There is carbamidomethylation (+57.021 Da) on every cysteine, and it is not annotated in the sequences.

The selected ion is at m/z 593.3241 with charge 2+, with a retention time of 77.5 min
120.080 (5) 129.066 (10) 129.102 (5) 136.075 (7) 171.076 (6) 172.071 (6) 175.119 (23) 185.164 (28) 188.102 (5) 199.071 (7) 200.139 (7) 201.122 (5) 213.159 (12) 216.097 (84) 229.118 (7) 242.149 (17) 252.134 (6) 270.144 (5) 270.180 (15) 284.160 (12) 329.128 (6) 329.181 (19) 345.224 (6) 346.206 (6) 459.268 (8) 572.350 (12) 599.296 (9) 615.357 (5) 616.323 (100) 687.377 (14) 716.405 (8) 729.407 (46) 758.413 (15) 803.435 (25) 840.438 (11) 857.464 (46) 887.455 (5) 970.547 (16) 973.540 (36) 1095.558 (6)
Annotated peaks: y1 at 175.119; y5 at 616.323; y6 at 729.407; y7 at 857.464; y8 at 970.547; b2 at 216.097; b3 at 329.181; y5-NH3 at 599.296; y7-NH3 at 840.438; b2-NH3 at 199.071; a2 at 188.102; internal-IQ at 242.149; internal-PAC at 329.128
Proposed sequence: TNIQLPACLR
Match probability: 0.99
Next best: nothing close
Monoisotopic mass: 1184.6336 Da
Precursor error: +0.1 ppm
Cleavages seen: 5 of 9
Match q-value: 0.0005
Order not fixed by the main ion series: T1-N2, P6-L9

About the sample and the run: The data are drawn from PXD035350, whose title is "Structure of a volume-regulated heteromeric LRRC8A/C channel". The study covers Homo sapiens and Mus musculus. Digestion of the proteins employed trypsin. Which instrument? Orbitrap Exploris 480.